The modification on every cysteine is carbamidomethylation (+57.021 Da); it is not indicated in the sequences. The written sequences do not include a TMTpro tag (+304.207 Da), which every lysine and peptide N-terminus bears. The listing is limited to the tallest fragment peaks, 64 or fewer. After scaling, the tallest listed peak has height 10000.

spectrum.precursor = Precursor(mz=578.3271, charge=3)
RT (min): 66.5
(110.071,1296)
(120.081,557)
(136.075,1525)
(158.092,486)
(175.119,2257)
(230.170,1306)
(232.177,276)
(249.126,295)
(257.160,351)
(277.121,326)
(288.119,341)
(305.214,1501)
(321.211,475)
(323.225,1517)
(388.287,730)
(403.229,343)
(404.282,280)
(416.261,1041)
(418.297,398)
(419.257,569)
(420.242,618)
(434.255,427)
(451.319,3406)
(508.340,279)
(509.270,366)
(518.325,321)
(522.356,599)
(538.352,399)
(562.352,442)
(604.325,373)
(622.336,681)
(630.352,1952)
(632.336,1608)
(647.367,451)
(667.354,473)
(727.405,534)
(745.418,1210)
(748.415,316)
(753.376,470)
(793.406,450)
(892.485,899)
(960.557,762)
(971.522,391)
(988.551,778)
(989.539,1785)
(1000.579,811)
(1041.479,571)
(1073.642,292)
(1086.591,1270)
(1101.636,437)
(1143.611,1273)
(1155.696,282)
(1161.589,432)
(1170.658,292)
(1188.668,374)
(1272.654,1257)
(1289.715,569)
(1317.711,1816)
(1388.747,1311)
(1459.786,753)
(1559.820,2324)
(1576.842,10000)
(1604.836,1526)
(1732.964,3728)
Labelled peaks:
175.119 y1+
416.261 y4+
632.336 y6+
745.418 y7+
892.485 y8+
989.539 y9+
1086.591 y10+
1143.611 y11+
1272.654 y12+
988.551 b6+
1101.636 b7+
1188.668 b8+
1317.711 b9+
1388.747 b10+
1459.786 b11+
158.092 y1-NH3+
257.160 y2-NH3+
630.352 b3-NH3+
727.405 b4-NH3+
971.522 b6-NH3+
1170.658 b8-H2O+
960.557 a6+
1073.642 a7+
1289.715 a9+
1732.964 parent+
288.119 internal SEA
120.081 Imm-F
305.214 cleaved tag
Peptide call: REGPPFISEAAVR, 99%
Modifications: only the fixed ones; Formula: C71[13C]7H126N20[15N]2O22; Calculated mass: 1731.9593 Da; Precursor error: +0.1 ppm; Share of listed intensity explained: 46%; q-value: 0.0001; Protein: ER membrane protein complex subunit 6 (Emc6, Q9CQW0); Position in protein: 8-20

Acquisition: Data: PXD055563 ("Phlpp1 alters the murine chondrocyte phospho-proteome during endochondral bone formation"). In terms of species, the sample is from Mus musculus. Digest: trypsin. Acquired on Orbitrap Fusion Lumos.